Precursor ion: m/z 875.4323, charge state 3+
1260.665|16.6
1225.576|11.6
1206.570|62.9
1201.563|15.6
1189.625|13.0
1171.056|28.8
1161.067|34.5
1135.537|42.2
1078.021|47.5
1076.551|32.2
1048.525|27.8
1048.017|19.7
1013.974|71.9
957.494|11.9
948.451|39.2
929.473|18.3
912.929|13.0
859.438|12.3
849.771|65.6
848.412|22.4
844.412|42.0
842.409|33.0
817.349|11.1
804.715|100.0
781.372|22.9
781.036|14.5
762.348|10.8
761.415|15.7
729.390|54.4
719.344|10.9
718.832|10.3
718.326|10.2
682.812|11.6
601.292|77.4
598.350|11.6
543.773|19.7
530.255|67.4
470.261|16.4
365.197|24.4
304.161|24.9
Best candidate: VLAAN(deam)KMAEFLAYDQ(deam)IDKAPEER
How sure: 99%
Modified residues: deamidation on N5 and deamidation on Q15
Monoisotopic mass: 2623.2840 Da
Explained intensity: 89%
Backbone bonds with an ion: 21 of 22
Order not fixed by the main ion series: P20-E21
Annotated peaks: {"304.161": "y2", "365.197": "b7(2+)", "470.261": "b5", "530.255": "y4", "543.773": "y9(2+)", "598.350": "b6", "601.292": "y5", "682.812": "y11(2+)", "718.326": "y12(2+)", "718.832": "y12(2+) M+1", "729.390": "b7", "781.036": "y20(3+)", "781.372": "y20(3+) M+1", "804.715": "y21(3+)", "842.409": "y22(3+)", "844.412": "y7", "848.412": "y14(2+)", "912.929": "y15(2+)", "929.473": "b9", "948.451": "b17(2+)", "957.494": "y8", "1013.974": "y17(2+)", "1048.017": "b19(2+)", "1048.525": "b19(2+) M+1", "1076.551": "b10", "1078.021": "y18(2+)", "1135.537": "y19(2+)", "1161.067": "b21(2+)", "1171.056": "y20(2+)", "1189.625": "b11", "1201.563": "y10", "1206.570": "y21(2+)", "1225.576": "b22(2+)", "1260.665": "b12"}

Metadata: Digestion enzyme: trypsin. These are CID spectra acquired on LTQ Orbitrap Velos.